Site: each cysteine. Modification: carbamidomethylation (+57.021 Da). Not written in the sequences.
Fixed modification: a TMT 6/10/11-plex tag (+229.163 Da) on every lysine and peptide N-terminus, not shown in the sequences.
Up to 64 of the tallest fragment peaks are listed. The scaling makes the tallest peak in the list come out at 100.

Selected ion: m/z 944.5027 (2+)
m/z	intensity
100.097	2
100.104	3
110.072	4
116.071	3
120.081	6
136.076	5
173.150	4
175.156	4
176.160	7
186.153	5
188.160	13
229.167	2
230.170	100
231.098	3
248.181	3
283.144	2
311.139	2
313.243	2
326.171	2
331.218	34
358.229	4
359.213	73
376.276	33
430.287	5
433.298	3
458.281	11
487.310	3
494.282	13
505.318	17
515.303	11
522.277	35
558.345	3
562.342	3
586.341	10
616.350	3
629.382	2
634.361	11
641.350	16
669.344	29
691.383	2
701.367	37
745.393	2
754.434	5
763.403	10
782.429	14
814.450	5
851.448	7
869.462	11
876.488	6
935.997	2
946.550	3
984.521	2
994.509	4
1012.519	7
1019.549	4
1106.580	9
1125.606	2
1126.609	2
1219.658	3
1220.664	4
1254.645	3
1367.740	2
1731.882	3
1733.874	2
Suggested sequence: EYFLSE(me)IEEEK
Assignment confidence: 90%
Molecular formula: C81[13C]8H136N14[15N]2O28
Precursor error: -0.6 ppm
Intensity explained: 75%
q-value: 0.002
Observed mass: 1886.991 Da
Ions assigned: imm F (120.081); imm Y (136.076); tag ion (230.170); int(SE(me)) (231.098); int(YF-CO) (283.144); int(YF) (311.139); a1 (331.218); b1 (359.213); y1 (376.276); y2-H2O (487.310); a2 (494.282); y2 (505.318); b2 (522.277); y3-H2O (616.350); y3 (634.361); a3 (641.350); b3 (669.344); y4-H2O (745.393); a4 (754.434); y4 (763.403); b4 (782.429); b5-H2O (851.448); b5 (869.462); y5 (876.488); precursor-NH3^2 (935.997); a6 (984.521); b6-H2O (994.509); b6 (1012.519); y6 (1019.549); y7 (1106.580); b7 (1125.606); b7 iso1 (1126.609); y8 (1219.658); y8 iso1 (1220.664); b8 (1254.645)

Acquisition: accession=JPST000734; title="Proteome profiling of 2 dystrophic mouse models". Sample origin: Mus musculus. Sample details: strain: C57BL/6 background; material: tibialis anterior muscle; health: mixed: healthy and Duchenne muscular dystrophy models; time: 16 weeks of age; multiplexed genotypes: wild type, mdx, mdx52 (3 mice each); fraction: IEF fraction 28. Enzyme: trypsin. Run on Q Exactive, fragmented with HCD.